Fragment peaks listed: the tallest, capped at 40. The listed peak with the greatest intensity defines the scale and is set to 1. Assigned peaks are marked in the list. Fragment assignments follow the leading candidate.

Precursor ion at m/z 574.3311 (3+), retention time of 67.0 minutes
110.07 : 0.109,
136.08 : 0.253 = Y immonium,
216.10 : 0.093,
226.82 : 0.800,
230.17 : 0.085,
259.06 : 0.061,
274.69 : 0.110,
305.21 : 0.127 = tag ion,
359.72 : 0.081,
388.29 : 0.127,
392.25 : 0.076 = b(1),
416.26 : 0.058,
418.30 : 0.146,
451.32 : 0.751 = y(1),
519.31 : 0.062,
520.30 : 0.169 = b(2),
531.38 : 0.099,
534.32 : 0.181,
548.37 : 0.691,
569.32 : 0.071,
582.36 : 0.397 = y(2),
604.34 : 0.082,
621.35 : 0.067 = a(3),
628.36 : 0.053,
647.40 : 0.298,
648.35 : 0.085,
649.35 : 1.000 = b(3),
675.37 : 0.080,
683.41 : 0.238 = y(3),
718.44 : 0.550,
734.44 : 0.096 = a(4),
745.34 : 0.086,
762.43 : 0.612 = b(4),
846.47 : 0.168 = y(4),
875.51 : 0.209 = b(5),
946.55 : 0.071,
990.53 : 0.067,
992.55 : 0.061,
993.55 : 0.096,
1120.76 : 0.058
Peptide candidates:
1. (tmtpro)-SQEIIYTMK(tmtpro)	0.99
PTMs: a TMTpro tag on the N-terminus and a TMTpro tag on K9
Precursor error: -0.7 ppm
Explained intensity: 49%
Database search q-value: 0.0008
Observed mass: 1719.971 Da

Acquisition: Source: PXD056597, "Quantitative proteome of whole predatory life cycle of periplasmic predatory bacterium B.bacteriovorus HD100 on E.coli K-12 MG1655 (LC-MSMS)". Source species: Bdellovibrio bacteriovorus HD100. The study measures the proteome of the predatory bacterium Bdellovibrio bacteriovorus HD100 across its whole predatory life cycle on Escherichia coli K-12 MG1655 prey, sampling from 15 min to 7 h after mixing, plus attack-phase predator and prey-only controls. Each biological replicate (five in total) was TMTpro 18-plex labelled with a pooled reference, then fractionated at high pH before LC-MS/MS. Sample conditions: strain: HD100 and K-12 MG1655; material: cell pellet; genotype: wild type; medium: Ca/HEPES buffer. Protein digestion was performed with trypsin. Spectra were acquired on Orbitrap Fusion Lumos.